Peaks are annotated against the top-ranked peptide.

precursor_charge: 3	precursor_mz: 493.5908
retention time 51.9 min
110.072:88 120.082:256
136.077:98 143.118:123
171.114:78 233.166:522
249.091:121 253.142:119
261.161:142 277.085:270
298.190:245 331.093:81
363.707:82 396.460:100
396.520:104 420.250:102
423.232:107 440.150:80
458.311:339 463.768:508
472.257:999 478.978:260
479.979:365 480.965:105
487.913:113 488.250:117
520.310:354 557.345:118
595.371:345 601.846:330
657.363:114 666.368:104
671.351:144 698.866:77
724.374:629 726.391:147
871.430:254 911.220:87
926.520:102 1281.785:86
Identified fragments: H immonium (110.072) | Y immonium (136.077) | a2 (249.091) | b2 (277.085) | y5²⁺ (298.190) | y6²⁺ (363.707) | y7²⁺ (420.250) | b3 (440.150) | y4 (458.311) | y8²⁺ (463.768) | precursor-CH4SO³⁺ (472.257) | precursor-NH3³⁺ (487.913) | precursor-NH3³⁺ 13C (488.250) | y9²⁺ (520.310) | y5 (595.371) | y10²⁺ (601.846) | y11-H2O²⁺ (657.363) | y11²⁺ (666.368) | y8 (926.520)
Shortlist:
  M[Oxidation]EYLSLMHAIVR	99%
PTMs: oxidation on M1 | Theoretical neutral mass: 1477.7421 Da | Mass error: +5.7 ppm | Backbone bonds with an ion: 8 of 11 | Protein match: NCK-interacting protein with SH3 domain (NCKIPSD, Q9NZQ3) | Protein positions: 658-669 | Neutral mass: 1477.751 Da

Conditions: The biological material was derived from Homo sapiens. Protein cleavage by trypsin. Dissociation method: HCD.